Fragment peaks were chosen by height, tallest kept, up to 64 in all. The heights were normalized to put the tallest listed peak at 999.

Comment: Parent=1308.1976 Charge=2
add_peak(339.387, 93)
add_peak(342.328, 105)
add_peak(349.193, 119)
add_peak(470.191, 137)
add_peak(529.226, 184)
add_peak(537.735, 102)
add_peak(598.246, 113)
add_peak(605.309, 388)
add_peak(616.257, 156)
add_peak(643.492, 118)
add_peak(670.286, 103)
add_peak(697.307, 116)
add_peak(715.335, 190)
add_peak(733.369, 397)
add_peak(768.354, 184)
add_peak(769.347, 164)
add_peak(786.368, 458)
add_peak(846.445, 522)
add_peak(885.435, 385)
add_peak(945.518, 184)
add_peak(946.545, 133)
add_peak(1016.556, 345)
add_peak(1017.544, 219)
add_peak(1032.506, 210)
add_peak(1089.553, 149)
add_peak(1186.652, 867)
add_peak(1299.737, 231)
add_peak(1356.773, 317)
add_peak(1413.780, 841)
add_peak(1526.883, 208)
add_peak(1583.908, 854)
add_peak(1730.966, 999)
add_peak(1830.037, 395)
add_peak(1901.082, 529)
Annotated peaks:
ion	m/z
y3 +MAK	349.193
y6 +GAQ	605.309
y7 +Q	733.369
y8 +I	846.445
y9 +V	945.518
y10 +A	1016.556
y12 +GL	1186.652
y13 +I	1299.737
y14 +G	1356.773
y15 +G	1413.780
y16 +L	1526.883
y17 +G	1583.908
y18 +F	1730.966
y19 +V	1830.037
y20 +A	1901.082
b5	529.226
b6 +S	616.257
b7 +V	715.335
b8 +A	786.368
b9 +V	885.435
b10 +F	1032.506
b6-H2O	598.246
b7-H2O	697.307
b8-H2O	768.354
b8-NH3	769.347
Suggested sequence: VQEGDSVAVFGLGGIGLAVIQGAQMAK (prob. 99%)
PTMs: none; Monoisotopic mass: 2614.3789 Da; Precursor mass error: +0.7 ppm; Bonds covered: 17 of 26; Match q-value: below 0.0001; Species: Myxococcus xanthus; Order taken from the database: V1-D5, G16-L17, G22-Q24, M25-K27

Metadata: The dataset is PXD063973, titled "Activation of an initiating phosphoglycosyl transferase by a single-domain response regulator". The biological material was derived from Myxococcus xanthus DK 1622. Recorded for this sample: strain: DK1622 background; material: cells. Enzyme: trypsin. The instrument in this experiment was Orbitrap Exploris 480; ions were fragmented by HCD.